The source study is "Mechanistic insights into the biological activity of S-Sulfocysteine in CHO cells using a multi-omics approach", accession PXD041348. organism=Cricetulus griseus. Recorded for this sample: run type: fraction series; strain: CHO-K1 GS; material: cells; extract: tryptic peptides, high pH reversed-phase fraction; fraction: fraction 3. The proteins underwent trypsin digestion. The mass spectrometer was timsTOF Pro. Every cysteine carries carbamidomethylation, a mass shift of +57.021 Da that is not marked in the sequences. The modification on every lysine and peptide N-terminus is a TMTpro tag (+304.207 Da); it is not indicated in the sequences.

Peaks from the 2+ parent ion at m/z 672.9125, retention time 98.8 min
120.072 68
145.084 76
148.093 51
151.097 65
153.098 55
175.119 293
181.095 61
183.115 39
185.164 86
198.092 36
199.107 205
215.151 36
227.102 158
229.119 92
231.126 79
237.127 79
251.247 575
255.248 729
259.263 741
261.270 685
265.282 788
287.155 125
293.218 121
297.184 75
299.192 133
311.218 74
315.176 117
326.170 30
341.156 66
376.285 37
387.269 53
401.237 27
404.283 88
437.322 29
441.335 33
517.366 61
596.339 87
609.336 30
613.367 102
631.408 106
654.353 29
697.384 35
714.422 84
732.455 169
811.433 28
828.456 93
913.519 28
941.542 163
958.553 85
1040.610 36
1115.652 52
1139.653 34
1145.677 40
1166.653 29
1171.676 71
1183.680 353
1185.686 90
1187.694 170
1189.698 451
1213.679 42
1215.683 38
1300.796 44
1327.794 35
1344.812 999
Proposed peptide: VINTPEVLR [0.99]
Formula: C54[13C]7H106N14[15N]2O17
Theoretical neutral mass: 1343.8097 Da
Cleavages seen: 6 of 8
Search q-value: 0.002
Peak annotations:
| m/z | ion |
|---|---|
| 175.12 | y1 |
| 376.29 | a1 |
| 387.27 | y3 |
| 404.28 | b1 |
| 517.37 | b2 |
| 596.34 | y5-NH3 |
| 613.37 | y5 |
| 631.41 | b3 |
| 697.38 | y6-NH3 |
| 714.42 | y6 |
| 732.46 | b4 |
| 811.43 | y7-NH3 |
| 828.46 | y7 |
| 941.54 | y8 |
| 958.55 | b6 |
| 1344.81 | precursor |